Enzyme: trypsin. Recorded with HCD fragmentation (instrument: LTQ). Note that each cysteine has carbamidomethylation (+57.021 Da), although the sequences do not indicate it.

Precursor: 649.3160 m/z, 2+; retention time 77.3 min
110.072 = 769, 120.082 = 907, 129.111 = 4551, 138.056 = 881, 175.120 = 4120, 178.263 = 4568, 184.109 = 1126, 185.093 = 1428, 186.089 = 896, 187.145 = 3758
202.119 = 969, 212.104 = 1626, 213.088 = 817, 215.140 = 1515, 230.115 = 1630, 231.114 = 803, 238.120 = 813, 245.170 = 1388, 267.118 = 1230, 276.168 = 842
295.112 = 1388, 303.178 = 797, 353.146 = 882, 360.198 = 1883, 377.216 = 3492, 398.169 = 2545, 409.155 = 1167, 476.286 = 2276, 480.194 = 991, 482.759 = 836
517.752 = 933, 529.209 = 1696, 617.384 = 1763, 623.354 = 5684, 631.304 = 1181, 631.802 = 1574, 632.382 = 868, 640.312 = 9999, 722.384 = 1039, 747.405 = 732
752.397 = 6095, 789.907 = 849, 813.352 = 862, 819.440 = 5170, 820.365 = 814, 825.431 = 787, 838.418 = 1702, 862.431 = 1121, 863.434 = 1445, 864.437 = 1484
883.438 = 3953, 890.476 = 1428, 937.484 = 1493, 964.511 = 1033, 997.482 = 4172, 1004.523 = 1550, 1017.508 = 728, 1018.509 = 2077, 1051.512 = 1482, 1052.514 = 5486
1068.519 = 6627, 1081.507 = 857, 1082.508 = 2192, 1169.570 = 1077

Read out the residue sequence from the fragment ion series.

The 2+ precursor ion, m/z 649.3160, has neutral mass 1296.617 Da.

y ladder as read from the C-terminus, with water plus a proton (19.018) as the base:
y1 175.120: +156.102 = R
y2 276.168: +101.048 = T
y3 377.216: +101.048 = T
y4 476.286: +99.070 = V
y5 623.354: +147.068 = F
y6 752.397: +129.043 = E
y7 883.438: +131.041 = M
y8 997.482: +114.044 = N
y9 1068.519: +71.037 = A
y10 1169.570: +101.051 = T
Last y ion to MH+: 128.05 = Q

The spectrum matches QTANMEFVTTR, whose calculated mass is 1296.613 Da.

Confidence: high, 99%
Assignments: {"precursor-H2O 2+": 640.312, "y9": 1068.519, "y6": 752.397, "y5": 623.354, "y8": 997.482, "y1": 175.120, "y7": 883.438, "y3": 377.216, "b4-NH3": 398.169, "y4": 476.286, "b5-NH3": 529.209, "b2": 230.115, "b2-H2O": 212.104, "y10": 1169.570, "a2": 202.119, "imm F": 120.082, "internal-AN": 186.089, "y2": 276.168, "b2-NH3": 213.088, "y5-H2O 2+": 303.178}